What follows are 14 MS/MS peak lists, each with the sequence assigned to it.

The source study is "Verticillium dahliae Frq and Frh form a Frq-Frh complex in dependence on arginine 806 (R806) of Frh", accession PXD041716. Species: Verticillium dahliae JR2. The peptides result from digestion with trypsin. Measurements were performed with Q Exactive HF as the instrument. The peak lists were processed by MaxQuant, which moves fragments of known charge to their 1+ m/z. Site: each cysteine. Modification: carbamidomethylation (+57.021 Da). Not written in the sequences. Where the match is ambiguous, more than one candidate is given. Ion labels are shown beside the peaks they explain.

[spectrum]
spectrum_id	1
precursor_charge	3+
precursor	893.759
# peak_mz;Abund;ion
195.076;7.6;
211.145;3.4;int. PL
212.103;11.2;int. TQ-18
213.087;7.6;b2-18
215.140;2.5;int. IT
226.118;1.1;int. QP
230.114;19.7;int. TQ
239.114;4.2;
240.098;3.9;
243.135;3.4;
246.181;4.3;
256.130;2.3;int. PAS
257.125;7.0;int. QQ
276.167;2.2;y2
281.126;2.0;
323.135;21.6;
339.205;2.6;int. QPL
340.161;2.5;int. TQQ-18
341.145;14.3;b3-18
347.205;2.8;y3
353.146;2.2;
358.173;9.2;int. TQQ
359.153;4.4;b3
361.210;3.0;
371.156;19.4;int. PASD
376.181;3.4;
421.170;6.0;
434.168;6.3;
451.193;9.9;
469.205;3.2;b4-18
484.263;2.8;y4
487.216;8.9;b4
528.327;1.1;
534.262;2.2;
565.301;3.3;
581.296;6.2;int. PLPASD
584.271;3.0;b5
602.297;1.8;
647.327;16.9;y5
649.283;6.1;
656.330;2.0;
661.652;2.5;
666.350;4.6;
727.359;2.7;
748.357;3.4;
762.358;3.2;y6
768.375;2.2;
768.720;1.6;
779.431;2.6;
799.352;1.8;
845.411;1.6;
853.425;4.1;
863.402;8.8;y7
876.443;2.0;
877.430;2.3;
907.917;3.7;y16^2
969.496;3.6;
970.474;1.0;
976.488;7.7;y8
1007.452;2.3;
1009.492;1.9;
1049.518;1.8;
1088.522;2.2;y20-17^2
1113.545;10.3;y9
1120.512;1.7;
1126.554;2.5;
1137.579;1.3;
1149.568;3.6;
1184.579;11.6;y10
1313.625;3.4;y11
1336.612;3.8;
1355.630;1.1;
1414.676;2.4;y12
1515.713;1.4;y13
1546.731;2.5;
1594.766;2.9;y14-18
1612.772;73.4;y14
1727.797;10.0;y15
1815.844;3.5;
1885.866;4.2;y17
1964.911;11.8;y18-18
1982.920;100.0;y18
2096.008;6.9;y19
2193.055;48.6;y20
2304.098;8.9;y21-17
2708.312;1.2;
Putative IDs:
* [+42.0106]-STQQPLPASDPTTEAHITDYHATR (99%)
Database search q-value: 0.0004

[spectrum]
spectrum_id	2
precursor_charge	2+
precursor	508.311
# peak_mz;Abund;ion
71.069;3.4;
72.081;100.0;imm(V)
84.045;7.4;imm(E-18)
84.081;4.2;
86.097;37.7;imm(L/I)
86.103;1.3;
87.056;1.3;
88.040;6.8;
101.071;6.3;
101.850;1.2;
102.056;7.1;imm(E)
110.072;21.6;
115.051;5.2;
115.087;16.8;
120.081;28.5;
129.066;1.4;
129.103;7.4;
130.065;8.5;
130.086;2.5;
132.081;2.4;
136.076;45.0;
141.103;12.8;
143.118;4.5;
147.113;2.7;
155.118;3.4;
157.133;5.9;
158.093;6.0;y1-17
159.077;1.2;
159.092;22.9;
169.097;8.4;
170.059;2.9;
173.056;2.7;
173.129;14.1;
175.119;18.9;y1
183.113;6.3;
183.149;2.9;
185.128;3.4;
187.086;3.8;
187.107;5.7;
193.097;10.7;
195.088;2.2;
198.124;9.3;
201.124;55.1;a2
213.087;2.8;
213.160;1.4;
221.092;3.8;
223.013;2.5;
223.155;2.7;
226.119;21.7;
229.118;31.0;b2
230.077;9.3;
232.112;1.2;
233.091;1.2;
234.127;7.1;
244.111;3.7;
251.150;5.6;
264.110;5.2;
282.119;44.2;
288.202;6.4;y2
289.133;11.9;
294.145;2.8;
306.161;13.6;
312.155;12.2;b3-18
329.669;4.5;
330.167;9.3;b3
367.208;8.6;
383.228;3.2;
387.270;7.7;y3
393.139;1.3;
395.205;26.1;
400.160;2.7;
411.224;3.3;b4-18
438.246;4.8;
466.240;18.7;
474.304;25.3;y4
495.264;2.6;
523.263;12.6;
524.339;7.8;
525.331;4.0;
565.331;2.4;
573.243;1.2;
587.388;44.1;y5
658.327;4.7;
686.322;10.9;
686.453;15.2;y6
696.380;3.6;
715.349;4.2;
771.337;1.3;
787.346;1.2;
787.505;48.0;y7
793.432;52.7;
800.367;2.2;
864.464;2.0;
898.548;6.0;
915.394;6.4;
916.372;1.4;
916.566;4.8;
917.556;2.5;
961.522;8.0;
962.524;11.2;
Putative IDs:
* VETVLSVLR (99%)
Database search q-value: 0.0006

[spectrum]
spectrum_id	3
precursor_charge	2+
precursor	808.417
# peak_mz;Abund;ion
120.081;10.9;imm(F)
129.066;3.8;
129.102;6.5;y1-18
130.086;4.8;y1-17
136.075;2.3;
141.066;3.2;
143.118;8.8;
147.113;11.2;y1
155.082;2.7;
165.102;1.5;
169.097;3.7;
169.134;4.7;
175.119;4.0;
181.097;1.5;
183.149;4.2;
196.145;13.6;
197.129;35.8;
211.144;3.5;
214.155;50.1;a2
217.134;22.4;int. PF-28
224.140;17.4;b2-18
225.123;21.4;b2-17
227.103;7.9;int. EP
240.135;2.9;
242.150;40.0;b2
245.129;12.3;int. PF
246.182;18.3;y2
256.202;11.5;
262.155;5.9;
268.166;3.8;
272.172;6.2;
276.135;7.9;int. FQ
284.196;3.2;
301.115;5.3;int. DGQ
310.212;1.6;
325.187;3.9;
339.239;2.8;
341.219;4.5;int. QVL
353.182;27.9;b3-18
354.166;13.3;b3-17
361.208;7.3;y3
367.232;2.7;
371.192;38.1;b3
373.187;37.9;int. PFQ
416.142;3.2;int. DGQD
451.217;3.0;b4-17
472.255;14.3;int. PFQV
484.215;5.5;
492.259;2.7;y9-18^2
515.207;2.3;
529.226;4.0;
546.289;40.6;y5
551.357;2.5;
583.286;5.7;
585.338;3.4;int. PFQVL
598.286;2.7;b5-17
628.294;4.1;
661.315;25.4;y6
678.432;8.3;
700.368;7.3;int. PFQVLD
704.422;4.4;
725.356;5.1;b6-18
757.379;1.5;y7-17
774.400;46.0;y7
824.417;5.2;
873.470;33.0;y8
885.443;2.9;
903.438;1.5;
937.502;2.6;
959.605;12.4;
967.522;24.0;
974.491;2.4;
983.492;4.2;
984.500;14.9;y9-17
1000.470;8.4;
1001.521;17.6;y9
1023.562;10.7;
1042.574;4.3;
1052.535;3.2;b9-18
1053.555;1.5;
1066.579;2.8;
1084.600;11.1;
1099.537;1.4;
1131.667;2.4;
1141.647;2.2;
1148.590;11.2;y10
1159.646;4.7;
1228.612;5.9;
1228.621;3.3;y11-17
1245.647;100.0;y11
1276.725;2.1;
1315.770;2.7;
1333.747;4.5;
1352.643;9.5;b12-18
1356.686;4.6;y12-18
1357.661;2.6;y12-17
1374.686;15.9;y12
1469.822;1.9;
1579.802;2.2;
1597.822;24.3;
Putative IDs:
* QLEPFQVLDGQDVK (99%)
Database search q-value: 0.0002

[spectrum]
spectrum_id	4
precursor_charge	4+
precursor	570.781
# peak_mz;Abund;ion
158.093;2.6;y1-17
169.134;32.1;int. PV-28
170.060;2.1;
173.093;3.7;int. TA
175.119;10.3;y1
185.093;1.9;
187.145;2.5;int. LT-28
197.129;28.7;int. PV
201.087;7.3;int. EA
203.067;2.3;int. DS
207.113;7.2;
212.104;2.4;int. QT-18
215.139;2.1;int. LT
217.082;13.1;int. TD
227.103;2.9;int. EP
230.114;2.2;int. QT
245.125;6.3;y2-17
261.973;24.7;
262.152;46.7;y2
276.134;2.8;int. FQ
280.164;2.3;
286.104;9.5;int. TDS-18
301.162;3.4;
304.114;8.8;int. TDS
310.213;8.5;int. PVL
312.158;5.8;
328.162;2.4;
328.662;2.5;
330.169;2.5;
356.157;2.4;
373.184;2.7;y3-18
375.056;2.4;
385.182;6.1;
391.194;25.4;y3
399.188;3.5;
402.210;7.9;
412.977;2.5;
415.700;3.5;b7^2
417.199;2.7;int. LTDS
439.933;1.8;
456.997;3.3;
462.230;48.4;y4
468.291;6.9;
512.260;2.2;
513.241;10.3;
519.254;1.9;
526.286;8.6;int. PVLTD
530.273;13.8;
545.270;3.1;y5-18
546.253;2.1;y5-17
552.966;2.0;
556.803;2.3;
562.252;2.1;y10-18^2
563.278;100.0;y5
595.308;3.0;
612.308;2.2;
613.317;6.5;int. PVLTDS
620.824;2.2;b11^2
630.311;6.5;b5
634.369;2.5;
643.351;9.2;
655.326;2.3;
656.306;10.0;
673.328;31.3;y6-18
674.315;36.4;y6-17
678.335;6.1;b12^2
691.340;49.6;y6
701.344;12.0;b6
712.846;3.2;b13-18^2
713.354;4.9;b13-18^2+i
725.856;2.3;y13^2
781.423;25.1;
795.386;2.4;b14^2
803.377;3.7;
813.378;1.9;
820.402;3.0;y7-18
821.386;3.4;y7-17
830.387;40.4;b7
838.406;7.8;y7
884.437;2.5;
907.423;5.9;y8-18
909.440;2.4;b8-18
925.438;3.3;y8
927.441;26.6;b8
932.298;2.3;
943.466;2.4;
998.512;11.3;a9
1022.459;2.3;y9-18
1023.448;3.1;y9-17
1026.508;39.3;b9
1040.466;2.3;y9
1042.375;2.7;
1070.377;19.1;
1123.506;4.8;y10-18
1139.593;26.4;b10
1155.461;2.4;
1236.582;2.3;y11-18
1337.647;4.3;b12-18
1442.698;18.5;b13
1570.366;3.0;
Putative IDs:
* KKDEEAEPVLTDSFQTAESR (99%)
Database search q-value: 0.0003

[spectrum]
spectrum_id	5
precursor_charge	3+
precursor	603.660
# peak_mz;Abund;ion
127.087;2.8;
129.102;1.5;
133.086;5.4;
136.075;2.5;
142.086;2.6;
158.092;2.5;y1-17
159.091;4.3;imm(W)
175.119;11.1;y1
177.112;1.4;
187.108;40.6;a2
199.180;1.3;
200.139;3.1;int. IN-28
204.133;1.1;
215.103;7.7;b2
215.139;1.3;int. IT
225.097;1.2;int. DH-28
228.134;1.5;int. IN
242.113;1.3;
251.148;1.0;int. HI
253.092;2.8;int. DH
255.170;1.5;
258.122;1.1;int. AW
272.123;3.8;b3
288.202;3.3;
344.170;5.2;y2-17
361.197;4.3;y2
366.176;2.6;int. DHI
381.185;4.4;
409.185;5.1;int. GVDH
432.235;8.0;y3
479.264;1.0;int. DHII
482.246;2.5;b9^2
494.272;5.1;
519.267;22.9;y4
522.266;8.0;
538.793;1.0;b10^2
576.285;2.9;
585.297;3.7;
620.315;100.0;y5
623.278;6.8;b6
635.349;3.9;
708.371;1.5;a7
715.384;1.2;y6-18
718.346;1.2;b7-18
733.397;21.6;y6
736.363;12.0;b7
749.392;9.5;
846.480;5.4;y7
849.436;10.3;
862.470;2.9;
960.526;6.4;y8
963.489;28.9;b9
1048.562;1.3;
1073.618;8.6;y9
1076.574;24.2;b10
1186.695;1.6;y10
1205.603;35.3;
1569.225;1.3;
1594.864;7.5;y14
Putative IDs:
* DVGVDHIINLITSAWR (99%)
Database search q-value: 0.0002
Protein's organism: Verticillium dahliae

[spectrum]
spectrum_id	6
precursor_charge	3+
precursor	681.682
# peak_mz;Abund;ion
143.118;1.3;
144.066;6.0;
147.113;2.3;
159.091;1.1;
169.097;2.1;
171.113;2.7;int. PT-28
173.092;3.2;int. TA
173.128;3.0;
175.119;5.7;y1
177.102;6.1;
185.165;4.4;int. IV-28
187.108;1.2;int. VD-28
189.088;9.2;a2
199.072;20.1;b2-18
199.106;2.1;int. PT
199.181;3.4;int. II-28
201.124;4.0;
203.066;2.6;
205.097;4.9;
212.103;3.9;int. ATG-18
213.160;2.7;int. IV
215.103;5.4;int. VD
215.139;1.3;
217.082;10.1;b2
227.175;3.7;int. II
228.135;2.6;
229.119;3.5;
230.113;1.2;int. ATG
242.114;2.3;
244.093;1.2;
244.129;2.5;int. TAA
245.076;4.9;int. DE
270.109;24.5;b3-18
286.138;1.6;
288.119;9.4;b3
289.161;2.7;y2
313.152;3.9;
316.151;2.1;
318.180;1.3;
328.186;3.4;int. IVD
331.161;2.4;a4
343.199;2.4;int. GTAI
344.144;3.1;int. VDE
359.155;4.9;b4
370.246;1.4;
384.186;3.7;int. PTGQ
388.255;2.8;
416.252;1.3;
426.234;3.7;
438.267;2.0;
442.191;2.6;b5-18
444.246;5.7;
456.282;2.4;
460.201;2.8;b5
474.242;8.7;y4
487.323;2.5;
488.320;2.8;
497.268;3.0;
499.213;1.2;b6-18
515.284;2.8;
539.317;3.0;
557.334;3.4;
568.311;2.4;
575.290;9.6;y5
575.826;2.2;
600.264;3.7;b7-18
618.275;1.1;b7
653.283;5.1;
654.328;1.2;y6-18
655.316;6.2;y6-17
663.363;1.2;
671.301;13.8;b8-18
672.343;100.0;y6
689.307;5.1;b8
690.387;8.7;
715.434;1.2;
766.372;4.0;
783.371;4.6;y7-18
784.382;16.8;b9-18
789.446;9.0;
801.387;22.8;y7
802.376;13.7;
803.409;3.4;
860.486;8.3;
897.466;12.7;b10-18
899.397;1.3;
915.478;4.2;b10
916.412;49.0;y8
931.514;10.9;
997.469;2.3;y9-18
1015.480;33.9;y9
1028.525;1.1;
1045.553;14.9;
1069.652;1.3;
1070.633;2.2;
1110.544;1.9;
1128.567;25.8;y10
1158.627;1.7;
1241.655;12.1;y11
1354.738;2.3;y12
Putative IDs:
* DTAATGTAIIIVDEPTGQNR (99%)
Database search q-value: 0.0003

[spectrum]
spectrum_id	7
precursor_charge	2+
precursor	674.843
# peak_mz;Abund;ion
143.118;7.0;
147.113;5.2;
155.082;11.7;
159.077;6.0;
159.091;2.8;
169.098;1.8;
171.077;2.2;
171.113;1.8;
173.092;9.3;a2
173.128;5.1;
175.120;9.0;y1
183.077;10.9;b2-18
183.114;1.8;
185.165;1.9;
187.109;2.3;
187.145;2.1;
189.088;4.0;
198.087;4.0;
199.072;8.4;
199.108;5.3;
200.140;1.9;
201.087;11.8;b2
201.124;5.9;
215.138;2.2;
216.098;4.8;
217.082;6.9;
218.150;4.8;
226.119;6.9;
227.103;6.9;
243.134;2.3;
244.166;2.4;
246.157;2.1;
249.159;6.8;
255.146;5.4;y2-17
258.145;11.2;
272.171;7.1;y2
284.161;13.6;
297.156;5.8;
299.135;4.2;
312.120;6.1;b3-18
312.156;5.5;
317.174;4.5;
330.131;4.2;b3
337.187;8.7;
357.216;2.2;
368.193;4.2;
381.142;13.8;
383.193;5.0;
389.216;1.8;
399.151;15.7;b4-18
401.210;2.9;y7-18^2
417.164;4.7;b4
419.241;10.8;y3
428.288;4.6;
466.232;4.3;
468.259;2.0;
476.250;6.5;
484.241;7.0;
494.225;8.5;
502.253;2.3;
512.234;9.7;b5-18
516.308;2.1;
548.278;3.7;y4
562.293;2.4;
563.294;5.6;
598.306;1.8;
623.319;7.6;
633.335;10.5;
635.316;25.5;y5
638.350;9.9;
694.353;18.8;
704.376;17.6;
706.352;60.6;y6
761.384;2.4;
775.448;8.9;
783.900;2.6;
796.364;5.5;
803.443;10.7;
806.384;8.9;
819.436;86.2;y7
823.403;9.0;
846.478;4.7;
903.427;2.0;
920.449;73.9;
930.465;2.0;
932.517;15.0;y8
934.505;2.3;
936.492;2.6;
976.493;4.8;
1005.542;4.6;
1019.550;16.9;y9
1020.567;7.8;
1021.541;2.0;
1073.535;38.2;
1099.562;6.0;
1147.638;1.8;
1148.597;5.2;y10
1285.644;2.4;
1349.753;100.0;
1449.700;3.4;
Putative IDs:
* EAESIIASEFPR (99%)
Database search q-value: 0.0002
Protein's organism: Verticillium dahliae

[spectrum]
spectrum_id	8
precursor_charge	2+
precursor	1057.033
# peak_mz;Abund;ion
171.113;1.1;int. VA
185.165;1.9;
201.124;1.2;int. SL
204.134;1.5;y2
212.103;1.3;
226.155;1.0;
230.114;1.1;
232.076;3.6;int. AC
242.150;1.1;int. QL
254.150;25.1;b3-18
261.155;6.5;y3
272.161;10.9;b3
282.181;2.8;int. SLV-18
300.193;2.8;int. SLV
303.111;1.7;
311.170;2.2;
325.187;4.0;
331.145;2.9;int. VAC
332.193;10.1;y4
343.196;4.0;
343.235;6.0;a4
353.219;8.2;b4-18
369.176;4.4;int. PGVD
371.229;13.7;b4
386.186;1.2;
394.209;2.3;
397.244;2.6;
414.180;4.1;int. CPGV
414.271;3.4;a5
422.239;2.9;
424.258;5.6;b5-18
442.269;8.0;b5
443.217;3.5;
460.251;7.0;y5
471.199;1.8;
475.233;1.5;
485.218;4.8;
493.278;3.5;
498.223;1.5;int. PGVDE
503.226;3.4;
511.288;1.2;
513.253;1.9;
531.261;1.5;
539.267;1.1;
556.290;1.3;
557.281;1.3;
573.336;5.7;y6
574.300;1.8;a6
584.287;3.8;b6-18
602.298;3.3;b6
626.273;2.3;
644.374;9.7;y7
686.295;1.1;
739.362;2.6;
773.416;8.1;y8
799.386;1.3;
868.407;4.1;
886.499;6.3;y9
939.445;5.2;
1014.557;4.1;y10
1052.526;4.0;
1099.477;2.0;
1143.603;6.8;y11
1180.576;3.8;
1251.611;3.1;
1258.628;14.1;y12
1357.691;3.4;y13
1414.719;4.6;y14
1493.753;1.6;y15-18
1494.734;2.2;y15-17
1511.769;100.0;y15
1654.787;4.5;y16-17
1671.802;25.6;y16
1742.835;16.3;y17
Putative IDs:
* ASLVACPGVDEQLEALQAGGK (99%)
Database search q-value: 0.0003
Protein's organism: Verticillium dahliae

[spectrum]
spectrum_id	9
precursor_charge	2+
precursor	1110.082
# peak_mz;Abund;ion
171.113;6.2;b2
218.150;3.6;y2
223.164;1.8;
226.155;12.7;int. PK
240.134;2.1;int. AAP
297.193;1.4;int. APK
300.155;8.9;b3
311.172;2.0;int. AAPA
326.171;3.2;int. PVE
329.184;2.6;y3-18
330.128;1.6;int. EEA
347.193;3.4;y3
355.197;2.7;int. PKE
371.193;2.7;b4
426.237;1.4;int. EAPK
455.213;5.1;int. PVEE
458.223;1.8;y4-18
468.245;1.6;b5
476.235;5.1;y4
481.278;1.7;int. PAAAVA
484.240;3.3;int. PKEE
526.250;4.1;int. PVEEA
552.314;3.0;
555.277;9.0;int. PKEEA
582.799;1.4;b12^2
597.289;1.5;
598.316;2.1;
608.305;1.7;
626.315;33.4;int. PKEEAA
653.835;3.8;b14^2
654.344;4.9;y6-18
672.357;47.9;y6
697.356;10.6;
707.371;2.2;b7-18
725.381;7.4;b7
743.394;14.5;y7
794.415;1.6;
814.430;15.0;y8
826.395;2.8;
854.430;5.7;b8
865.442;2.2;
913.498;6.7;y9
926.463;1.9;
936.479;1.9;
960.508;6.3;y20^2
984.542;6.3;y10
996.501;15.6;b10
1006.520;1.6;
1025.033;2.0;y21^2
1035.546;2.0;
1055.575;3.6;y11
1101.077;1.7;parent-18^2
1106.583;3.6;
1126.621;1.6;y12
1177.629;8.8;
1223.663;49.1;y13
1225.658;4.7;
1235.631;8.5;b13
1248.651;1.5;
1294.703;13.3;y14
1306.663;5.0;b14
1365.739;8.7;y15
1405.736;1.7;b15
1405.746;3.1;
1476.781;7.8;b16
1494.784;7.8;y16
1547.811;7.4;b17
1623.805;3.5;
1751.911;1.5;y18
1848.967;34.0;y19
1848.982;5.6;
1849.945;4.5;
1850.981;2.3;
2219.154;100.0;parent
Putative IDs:
* AVEAPKEEAAPAAAVAAPVEEAK (99%)
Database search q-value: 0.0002

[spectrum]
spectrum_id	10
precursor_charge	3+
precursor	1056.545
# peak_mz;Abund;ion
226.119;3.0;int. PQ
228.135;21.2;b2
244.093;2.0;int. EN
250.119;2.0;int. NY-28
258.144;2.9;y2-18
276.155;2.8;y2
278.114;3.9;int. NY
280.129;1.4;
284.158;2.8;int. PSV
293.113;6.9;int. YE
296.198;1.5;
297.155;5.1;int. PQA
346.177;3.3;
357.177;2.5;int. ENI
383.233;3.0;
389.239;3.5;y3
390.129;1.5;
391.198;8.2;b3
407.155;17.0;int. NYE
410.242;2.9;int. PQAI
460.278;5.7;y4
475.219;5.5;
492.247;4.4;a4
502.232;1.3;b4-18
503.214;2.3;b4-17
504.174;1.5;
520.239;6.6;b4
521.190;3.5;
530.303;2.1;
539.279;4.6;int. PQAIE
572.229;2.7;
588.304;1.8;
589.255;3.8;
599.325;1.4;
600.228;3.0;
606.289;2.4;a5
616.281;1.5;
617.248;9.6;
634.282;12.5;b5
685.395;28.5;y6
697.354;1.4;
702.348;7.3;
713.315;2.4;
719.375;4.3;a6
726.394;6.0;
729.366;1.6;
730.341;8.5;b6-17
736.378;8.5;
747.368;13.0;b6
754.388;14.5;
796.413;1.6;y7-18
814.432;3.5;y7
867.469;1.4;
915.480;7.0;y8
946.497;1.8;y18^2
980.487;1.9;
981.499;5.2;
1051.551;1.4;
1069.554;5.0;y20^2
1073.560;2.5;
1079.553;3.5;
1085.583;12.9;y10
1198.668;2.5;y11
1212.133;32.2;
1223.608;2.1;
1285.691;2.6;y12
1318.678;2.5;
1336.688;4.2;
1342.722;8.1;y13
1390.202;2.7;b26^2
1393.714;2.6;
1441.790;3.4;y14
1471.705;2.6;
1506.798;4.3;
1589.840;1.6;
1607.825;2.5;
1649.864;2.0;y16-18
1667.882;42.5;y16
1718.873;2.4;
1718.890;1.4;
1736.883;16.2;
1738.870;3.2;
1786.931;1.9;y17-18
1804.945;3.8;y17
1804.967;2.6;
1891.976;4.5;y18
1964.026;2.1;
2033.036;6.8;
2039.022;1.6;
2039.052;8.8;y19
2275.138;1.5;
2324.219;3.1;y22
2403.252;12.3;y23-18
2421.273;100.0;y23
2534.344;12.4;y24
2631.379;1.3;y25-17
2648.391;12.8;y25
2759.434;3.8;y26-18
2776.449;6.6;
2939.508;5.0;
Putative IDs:
* LNYENIPSVVFSHPEVGSIGLTEPQAIEK (99%)
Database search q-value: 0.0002

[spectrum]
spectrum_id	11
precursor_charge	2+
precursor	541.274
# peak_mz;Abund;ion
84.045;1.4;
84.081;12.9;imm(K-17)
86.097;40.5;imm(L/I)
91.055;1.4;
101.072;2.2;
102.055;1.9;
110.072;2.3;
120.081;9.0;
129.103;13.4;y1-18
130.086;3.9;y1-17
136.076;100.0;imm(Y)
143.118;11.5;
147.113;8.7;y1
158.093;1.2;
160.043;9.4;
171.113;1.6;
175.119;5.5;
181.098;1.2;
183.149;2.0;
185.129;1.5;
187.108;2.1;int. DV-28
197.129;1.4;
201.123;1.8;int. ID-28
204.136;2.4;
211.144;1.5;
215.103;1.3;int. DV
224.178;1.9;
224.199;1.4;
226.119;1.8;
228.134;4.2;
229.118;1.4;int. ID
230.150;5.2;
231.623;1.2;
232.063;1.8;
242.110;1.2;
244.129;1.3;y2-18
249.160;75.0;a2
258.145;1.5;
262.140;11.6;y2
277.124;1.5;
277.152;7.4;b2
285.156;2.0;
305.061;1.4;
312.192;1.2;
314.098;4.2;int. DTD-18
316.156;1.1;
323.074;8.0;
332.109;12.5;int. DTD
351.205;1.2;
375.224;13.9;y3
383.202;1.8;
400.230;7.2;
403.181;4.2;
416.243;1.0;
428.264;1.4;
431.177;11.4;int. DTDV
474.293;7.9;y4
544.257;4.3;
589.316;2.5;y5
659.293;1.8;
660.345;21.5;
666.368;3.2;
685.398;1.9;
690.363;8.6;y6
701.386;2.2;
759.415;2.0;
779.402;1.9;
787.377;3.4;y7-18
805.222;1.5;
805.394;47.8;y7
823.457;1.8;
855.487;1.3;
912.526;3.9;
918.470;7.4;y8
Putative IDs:
* YIDTDVLDK (99%)
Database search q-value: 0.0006

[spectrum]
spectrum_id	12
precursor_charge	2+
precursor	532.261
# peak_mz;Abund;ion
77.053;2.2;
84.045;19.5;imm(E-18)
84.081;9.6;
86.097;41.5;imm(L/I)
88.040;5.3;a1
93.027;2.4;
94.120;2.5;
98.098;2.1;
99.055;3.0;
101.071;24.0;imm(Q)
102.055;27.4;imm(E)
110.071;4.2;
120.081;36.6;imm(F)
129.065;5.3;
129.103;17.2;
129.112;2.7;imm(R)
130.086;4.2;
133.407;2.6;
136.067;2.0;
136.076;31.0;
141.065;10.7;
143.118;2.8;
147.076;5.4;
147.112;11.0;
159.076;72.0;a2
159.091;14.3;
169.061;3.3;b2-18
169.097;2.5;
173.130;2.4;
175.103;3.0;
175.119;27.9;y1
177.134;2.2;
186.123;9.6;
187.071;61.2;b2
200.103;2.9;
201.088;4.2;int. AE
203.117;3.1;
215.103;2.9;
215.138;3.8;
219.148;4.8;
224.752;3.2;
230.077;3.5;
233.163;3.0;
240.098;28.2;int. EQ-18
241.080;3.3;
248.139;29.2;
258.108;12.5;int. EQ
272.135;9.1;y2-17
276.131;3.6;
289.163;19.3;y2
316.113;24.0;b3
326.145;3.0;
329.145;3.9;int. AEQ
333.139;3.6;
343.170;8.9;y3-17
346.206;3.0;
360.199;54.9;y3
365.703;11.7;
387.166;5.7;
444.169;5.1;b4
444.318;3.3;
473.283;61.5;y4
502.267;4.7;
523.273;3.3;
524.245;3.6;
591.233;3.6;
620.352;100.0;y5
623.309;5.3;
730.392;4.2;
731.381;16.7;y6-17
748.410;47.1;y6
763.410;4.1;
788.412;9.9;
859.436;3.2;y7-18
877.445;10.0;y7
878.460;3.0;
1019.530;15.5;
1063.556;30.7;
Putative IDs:
* DAEQFLANR (99%)
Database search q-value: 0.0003

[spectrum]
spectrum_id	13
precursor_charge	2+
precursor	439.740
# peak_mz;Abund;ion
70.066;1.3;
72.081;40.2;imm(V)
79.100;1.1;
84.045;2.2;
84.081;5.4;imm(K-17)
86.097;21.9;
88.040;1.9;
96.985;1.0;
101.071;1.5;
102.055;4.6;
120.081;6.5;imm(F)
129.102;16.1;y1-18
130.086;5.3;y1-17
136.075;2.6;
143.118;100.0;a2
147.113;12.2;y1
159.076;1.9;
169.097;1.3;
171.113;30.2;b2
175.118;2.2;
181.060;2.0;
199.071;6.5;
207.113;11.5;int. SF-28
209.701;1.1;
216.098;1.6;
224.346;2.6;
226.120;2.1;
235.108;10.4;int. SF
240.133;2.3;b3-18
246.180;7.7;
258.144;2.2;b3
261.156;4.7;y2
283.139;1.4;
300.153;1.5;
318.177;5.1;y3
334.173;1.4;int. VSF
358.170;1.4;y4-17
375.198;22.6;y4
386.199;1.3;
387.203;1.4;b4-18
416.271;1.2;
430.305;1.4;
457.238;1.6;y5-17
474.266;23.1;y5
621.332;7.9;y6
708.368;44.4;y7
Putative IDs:
* AVSFVGGNK (99%)
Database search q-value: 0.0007

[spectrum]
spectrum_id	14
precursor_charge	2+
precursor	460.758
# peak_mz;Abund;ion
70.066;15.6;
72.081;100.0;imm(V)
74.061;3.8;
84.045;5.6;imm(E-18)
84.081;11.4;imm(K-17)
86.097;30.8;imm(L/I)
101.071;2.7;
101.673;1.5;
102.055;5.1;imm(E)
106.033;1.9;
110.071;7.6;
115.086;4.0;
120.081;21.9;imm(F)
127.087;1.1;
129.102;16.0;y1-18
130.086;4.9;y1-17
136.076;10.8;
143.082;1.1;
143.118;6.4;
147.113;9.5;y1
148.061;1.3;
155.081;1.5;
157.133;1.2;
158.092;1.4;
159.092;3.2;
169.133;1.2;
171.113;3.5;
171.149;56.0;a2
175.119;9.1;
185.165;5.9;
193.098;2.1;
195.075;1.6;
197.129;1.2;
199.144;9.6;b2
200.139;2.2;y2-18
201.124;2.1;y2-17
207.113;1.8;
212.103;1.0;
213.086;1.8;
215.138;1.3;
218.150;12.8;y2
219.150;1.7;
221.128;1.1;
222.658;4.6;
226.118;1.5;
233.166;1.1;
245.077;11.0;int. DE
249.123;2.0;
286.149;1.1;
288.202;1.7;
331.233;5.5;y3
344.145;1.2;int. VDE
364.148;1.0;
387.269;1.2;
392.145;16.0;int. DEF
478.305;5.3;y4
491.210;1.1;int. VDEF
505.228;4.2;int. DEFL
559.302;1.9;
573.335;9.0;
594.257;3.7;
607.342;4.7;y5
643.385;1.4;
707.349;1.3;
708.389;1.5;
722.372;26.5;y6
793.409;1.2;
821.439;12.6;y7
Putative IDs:
* VVDEFLAK (99%)
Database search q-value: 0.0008